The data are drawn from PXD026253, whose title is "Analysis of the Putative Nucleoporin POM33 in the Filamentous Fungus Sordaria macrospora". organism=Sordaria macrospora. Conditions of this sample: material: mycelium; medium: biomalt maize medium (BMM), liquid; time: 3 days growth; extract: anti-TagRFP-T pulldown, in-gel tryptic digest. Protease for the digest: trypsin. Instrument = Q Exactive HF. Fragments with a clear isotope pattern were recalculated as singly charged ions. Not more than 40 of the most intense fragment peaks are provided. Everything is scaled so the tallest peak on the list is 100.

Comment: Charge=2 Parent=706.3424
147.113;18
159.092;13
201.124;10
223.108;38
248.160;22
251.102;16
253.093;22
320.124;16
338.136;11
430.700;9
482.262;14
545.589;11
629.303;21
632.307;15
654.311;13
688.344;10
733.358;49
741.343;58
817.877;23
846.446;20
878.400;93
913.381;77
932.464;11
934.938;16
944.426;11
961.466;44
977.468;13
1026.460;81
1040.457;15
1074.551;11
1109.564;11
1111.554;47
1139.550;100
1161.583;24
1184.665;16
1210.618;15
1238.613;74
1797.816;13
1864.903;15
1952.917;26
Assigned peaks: 632.307 -> y5 | 733.358 -> y6 +T | 846.446 -> y7 +I | 961.466 -> y8 +D | 1074.551 -> y9 +L | 1161.583 -> y10 +S | 251.102 -> b2 +SY | 338.136 -> b3 +S | 654.311 -> y11-NH3++ | 320.124 -> b3-H2O | 223.108 -> a2
Best candidate: SYSLDITNTNQR
Assignment confidence: confident
Alternative assignments: none found
Chemical formula: C58H94N18O23 | Matched intensity: 23% | Bond coverage: 6 of 11 | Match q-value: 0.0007 | Protein match: SAC domain-containing protein (SMACR_01583, A0A8S9A2D9) | Organism: Sordaria macrospora | Specificity: one end was not made by the enzyme